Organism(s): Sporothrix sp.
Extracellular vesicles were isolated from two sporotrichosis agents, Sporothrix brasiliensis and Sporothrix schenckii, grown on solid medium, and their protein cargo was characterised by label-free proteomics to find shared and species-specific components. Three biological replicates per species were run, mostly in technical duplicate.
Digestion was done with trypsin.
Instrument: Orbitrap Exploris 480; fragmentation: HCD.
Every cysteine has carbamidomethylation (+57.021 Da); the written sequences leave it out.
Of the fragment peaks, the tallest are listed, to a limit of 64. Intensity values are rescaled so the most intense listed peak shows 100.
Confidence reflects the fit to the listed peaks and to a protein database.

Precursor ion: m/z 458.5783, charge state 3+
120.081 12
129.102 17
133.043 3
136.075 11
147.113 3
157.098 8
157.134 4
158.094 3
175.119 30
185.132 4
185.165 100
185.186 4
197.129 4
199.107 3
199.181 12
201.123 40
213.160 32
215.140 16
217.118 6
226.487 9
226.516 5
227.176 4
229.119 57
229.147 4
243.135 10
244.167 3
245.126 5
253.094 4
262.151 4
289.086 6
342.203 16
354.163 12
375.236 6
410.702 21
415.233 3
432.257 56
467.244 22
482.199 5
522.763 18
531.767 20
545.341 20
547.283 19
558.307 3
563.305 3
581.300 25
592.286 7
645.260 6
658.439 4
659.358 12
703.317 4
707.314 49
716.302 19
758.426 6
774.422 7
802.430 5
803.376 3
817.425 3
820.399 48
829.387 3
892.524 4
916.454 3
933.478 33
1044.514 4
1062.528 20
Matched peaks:
immonium Y	136.08
y1-NH3	158.09
y1	175.12
y2-NH3	245.13
y2	262.15
y3	375.24
y4-NH3	415.23
y4	432.26
b4	482.20
y5	545.34
b5	645.26
b6	716.30
b7	829.39
y8	892.52
Potential peptides:
  TQDHYAILGLSR - near certain, 99%
PTMs: none
Elemental formula: C60H96N18O19
Mass error: +2.3 ppm
Intensity explained: 19%
Bond coverage: 8 of 11
From protein: Zuotin (zuo1, A0ABP0B8J0)
Residues: 102-113
Neutral mass: 1372.713 Da
Order taken from the database: T1-H4